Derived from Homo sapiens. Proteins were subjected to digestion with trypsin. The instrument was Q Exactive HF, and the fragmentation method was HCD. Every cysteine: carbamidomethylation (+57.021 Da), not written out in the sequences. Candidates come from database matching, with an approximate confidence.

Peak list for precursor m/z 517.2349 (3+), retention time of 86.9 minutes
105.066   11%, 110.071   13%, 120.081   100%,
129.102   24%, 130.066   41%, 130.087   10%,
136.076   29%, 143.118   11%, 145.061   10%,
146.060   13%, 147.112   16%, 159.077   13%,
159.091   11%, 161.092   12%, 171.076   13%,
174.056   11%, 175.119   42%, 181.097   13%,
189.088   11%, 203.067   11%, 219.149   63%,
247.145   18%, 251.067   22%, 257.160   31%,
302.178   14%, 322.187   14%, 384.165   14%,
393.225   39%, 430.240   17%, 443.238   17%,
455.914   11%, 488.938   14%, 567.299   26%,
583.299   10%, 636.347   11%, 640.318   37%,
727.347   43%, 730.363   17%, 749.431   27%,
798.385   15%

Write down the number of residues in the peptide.
Length: 14 residues.

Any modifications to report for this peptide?
Yes. Present: oxidation to kynurenine on W11.

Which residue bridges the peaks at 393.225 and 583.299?
The gap amounts to 190.074; the matching residue is tryptophan (W) with oxidation to kynurenine at residue mass 190.074.

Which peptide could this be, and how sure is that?
VFTSDSDASGW[Trp->Kynurenin]AFR
Conf.: 90%

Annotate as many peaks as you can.
imm F	120.081
internal-SG	145.061
internal-AS	159.077
imm W	159.091
internal-TS-CO	161.092
internal-TS-H2O	171.076
y1	175.119
internal-TS	189.088
internal-SD	203.067
a2	219.149
b2	247.145
y2	322.187
y3	393.225
y4	583.299
y5	640.318
y6	727.347
y7	798.385

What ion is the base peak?
The ion imm F gives the peak at m/z 120.081; it corresponds to the immonium ion of phenylalanine.